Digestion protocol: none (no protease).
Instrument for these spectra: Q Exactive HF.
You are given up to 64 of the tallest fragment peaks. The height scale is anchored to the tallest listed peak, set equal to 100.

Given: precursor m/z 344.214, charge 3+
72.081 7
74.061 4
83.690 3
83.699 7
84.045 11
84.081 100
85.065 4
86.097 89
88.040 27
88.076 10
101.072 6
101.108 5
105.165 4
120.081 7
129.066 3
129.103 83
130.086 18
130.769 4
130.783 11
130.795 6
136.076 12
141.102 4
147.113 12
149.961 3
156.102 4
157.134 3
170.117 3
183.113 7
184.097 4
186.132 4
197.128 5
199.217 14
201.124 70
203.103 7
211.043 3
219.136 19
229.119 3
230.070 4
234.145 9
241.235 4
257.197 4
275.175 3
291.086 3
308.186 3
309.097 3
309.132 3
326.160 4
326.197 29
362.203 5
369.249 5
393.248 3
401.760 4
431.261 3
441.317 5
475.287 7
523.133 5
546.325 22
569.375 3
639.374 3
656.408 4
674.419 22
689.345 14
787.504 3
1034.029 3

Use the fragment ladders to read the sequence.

Precursor m/z 344.214 at 3+ works out to 1029.620 Da neutral mass.

Stepping through the y ions from the C-terminus, beginning from water plus a proton (19.018):
y1 147.113: +128.095 = K
y2 234.145: +87.032 = S
y3 362.203: +128.058 = Q
y4 475.287: +113.084 = L/I
y5 546.325: +71.038 = A
y6 674.419: +128.094 = K
Beyond the last y ion, up to the whole peptide (MH+): 356.21 = a gap of unknown composition

From these steps alone: [356.21]KALQSK. Leu and Ile weigh the same, so both are written L.

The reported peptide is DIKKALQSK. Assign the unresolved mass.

The gap of 356.21 is DIK, calculated 356.206.
Calculated mass 1029.618 Da; observed 1029.620 Da.

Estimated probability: 99%
What each peak is: [(74.061, "y1^2"), (84.045, "Q-17 immonium"), (84.081, "K-17 immonium"), (86.097, "L/I immonium"), (88.040, "a1"), (101.072, "Q immonium"), (101.108, "K immonium"), (129.103, "y1-18"), (130.086, "y1-17"), (147.113, "y1"), (201.124, "a2"), (229.119, "b2"), (234.145, "y2"), (362.203, "y3"), (393.248, "y7-17^2"), (401.760, "y7^2"), (441.317, "internal IKKA"), (475.287, "y4"), (546.325, "y5"), (656.408, "y6-18"), (674.419, "y6")]